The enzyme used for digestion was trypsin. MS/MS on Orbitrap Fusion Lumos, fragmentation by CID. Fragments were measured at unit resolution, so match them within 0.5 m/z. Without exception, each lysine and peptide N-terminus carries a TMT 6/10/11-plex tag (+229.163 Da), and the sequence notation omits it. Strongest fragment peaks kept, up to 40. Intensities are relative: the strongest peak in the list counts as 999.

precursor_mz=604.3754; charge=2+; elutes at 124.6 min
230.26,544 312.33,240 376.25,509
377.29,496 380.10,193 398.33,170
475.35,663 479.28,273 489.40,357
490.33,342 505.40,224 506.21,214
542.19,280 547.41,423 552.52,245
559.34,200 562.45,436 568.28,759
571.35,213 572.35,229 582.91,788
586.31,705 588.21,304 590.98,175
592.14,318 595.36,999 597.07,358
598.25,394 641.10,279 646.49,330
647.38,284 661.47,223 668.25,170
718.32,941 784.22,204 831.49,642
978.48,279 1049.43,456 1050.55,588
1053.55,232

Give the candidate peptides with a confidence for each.
FLGVGEK
Match confidence: 0.99

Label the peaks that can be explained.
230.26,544 [n/a] 312.33,240 [n/a] 376.25,509 [y_1]
377.29,496 [n/a] 380.10,193 [n/a] 398.33,170 [n/a]
475.35,663 [n/a] 479.28,273 [n/a] 489.40,357 [n/a]
490.33,342 [n/a] 505.40,224 [y_2] 506.21,214 [n/a]
542.19,280 [n/a] 547.41,423 [b_3] 552.52,245 [n/a]
559.34,200 [n/a] 562.45,436 [y_3] 568.28,759 [n/a]
571.35,213 [n/a] 572.35,229 [n/a] 582.91,788 [n/a]
586.31,705 [n/a] 588.21,304 [n/a] 590.98,175 [n/a]
592.14,318 [n/a] 595.36,999 [parent-H2O++] 597.07,358 [n/a]
598.25,394 [n/a] 641.10,279 [n/a] 646.49,330 [b_4]
647.38,284 [n/a] 661.47,223 [y_4] 668.25,170 [n/a]
718.32,941 [y_5] 784.22,204 [n/a] 831.49,642 [y_6]
978.48,279 [n/a] 1049.43,456 [n/a] 1050.55,588 [n/a]
1053.55,232 [n/a]

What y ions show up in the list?
y1, y2, y3, y4, y5 and y6.

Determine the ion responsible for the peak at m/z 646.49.
The peak at m/z 646.49 comes from b_4, that is, the first 4 residues (FLGV), charge 1+.

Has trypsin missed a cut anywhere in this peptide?
No missed cleavages.

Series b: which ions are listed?
b3 and b4.